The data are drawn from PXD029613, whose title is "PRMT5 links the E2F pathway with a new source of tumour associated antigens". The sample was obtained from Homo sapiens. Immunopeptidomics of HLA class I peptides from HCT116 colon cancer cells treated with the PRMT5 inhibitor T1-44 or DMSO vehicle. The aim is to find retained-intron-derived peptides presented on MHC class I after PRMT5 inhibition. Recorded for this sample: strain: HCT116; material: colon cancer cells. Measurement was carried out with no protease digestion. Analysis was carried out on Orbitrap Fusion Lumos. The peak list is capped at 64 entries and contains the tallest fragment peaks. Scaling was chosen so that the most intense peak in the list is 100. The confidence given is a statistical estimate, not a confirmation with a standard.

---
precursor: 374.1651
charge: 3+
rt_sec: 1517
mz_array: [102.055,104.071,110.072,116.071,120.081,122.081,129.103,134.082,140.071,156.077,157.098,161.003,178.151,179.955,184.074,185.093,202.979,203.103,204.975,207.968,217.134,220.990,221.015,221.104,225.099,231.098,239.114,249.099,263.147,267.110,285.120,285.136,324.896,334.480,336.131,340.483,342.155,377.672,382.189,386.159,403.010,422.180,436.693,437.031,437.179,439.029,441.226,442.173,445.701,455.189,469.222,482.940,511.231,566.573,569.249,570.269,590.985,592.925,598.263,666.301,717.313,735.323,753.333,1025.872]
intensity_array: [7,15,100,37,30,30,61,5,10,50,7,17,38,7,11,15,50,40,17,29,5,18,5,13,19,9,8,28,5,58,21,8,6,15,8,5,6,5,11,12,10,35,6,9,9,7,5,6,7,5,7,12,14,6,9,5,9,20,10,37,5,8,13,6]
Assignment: TEHSPFHEH
Assignment confidence: secure
Mods: none | Chemical formula: C49H65N15O16 | Calculated mass: 1119.4734 Da | Precursor error: +0.1 ppm | Share of listed intensity explained: 44% | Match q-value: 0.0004 | Taxon: Homo sapiens | Neutral mass: 1119.473 Da | Residues the ladder does not order: none
Ion assignments:
* 102.055 = imm(E)
* 110.072 = imm(H)
* 120.081 = imm(F)
* 156.077 = y1+
* 203.103 = a2+
* 231.098 = b2+
* 267.110 = y2-H2O+
* 285.120 = y2+
* 340.483 = y8+++
* 382.189 = internal-PFH
* 422.180 = y3+
* 436.693 = y7-H2O++
* 437.179 = b4-H2O+
* 445.701 = y7++
* 455.189 = b4+
* 469.222 = internal-HSPF
* 511.231 = internal-PFHE
* 569.249 = y4+
* 666.301 = y5+
* 735.323 = y6-H2O+
* 753.333 = y6+